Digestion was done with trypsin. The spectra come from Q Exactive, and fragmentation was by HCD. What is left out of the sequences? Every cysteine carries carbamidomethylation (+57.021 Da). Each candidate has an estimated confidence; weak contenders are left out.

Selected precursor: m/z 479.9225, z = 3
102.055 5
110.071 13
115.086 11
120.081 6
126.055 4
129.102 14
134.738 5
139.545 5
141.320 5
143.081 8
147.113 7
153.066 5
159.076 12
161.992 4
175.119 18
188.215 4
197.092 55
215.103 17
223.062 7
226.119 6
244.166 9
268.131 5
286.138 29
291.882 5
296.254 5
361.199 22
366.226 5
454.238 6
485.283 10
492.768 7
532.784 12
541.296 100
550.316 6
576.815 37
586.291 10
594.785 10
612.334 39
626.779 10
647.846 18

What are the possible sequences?
1) [Acetyl]-TAAAPSQQRPAAAR: 0.99

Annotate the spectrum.
y10++ = 541.296, b2-H2O = 197.092, y12++ = 612.334, y11++ = 576.815, b3 = 286.138, y1 = 175.119, y13++ = 647.846, b2 = 215.103, y10-NH3++ = 532.784, int. AA-CO = 115.086, y5 = 485.283, int. AA = 143.081, y9++ = 492.768, b3-H2O = 268.131

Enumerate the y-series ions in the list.
y1, y5, y9, y10, y11, y12 and y13.